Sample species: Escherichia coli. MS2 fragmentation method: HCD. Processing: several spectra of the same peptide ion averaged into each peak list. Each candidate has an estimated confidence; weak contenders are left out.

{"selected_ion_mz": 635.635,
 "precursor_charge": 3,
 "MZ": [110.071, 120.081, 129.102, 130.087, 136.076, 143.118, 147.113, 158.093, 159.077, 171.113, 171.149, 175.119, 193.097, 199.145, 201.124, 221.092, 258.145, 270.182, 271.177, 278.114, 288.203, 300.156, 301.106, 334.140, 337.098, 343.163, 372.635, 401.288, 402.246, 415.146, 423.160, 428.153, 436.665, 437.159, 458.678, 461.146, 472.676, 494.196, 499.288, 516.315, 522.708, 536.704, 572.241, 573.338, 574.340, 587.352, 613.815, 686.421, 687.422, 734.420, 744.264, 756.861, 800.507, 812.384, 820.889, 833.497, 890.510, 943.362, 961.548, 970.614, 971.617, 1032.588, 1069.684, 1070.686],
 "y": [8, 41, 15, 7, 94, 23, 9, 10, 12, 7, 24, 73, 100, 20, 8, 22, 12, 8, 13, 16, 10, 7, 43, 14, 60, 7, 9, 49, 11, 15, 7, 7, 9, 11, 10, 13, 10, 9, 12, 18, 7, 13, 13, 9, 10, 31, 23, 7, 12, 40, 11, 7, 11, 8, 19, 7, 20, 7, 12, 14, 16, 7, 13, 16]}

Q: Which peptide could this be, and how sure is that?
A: {"GYGAGNDVTAAGVFADLLR and a potassium ion in place of a proton (+37.956 Da), position not fixed by the fragments": "very strong"}

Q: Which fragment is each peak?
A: y1 175.119; y2 288.203; y3 401.288; y4 516.315; y5 587.352; y6 734.420; y7 833.497; y8 890.510; y9 961.548; y10 1032.588; b2 221.092; b3 278.114; y1-NH3 158.093; y2-NH3 271.177; y4-NH3 499.288; a2 193.097; int. VT 201.124; int. ADL 300.156; int. FAD 334.140; imm F 120.081; imm Y 136.076

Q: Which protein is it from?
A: Bifunctional aspartokinase/homoserine dehydrogenase 1 (thrA, P00561), residues 794 to 812.